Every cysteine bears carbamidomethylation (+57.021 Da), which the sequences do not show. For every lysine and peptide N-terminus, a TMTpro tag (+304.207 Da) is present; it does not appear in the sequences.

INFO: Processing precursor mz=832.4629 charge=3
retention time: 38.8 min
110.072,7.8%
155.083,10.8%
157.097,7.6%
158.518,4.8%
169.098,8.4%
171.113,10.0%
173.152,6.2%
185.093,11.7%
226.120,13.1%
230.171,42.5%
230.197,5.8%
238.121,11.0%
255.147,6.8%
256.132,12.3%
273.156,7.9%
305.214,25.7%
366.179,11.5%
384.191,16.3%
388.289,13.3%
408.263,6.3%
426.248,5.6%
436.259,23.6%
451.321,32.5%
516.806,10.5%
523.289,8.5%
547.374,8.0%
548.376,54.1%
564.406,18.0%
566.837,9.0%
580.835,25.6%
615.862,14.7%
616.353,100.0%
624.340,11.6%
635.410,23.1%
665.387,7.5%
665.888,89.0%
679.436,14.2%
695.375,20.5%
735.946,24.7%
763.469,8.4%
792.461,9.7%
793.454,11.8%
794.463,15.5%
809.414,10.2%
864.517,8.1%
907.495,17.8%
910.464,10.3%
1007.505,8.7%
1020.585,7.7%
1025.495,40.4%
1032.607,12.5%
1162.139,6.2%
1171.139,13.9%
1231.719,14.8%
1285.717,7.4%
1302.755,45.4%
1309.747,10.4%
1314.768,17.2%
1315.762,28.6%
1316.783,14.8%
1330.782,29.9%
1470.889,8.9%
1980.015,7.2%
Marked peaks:
* 1025.495 = b7
* 451.321 = y1
* 305.214 = whole tag
* 735.946 = y7++
* 436.259 = b1
* 695.375 = b4
* 564.406 = y2
* 907.495 = internal PFKDD
* 794.463 = y4
* 679.436 = y3
* 793.454 = y8++
* 624.340 = b3
* 910.464 = b6
* 809.414 = b5
* 792.461 = internal DPFK
* 1470.889 = y7
* 523.289 = b2
* 547.374 = y2-NH3
* 408.263 = a1
Suggested sequence: MSTANTDPFKDDLK
Match confidence: near certain, 99%
Mass error: +4.4 ppm | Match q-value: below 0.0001 | Protein: Gamma-tubulin complex component 2 (Tubgcp2, Q921G8) | Neutral mass: 2494.367 Da | Order not fixed by the main ion series: P8-K10

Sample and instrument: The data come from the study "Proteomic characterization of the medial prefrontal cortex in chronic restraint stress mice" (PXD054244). Species of origin: Mus musculus. Sample conditions: material: medial prefrontal cortex. The digestion used trypsin. Spectrometer: Orbitrap Fusion Lumos.